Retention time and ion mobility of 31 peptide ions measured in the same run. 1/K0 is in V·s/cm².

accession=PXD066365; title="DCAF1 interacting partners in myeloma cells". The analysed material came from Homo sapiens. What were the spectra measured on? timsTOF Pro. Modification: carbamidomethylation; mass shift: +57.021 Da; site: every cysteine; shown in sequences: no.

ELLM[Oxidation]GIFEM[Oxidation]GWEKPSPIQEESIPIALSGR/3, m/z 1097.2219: 111.5 min, 1/K0 1.072
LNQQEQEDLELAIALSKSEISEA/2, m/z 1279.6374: 107.6 min, 1/K0 1.303
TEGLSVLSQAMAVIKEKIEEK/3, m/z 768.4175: 107.2 min, 1/K0 1.004
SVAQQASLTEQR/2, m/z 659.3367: 38.5 min, 1/K0 0.905
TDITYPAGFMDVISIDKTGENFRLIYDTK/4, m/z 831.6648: 107.2 min, 1/K0 1.021
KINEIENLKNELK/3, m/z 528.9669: 58.8 min, 1/K0 0.822
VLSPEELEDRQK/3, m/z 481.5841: 48.9 min, 1/K0 0.787
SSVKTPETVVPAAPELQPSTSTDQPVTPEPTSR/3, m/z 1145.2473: 77.1 min, 1/K0 1.069
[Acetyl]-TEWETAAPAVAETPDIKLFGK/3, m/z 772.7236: 102.7 min, 1/K0 0.921
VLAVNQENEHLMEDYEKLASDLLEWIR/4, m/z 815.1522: 118.5 min, 1/K0 1.012
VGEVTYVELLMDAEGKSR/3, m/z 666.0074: 97.1 min, 1/K0 0.931
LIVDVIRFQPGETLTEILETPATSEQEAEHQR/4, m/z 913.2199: 108.3 min, 1/K0 1.001
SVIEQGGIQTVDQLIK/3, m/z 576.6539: 91.3 min, 1/K0 0.852
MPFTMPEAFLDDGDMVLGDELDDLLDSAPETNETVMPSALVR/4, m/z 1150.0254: 118.9 min, 1/K0 1.197
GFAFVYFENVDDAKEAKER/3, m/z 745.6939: 82.7 min, 1/K0 0.922
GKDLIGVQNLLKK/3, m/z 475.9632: 62.0 min, 1/K0 0.778
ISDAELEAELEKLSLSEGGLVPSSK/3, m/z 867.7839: 105.0 min, 1/K0 0.987
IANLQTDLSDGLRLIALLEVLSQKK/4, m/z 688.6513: 116.4 min, 1/K0 0.926
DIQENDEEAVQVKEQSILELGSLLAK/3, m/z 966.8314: 107.1 min, 1/K0 1.039
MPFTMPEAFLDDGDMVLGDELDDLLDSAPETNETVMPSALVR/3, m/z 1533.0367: 118.9 min, 1/K0 1.264
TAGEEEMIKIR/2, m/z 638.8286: 49.0 min, 1/K0 0.914
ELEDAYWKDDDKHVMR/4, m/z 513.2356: 53.7 min, 1/K0 0.781
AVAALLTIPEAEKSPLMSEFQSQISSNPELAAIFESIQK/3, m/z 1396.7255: 117.8 min, 1/K0 1.211
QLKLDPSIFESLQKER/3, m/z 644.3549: 87.6 min, 1/K0 0.949
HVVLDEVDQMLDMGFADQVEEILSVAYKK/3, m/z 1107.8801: 118.2 min, 1/K0 1.101
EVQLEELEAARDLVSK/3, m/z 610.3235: 89.1 min, 1/K0 0.868
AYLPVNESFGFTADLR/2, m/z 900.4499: 98.5 min, 1/K0 1.085
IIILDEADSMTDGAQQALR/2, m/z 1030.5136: 96.6 min, 1/K0 1.133
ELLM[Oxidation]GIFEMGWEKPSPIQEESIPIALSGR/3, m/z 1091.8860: 110.1 min, 1/K0 1.097
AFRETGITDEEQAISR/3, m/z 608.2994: 58.6 min, 1/K0 0.809
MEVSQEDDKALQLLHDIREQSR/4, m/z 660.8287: 85.9 min, 1/K0 0.853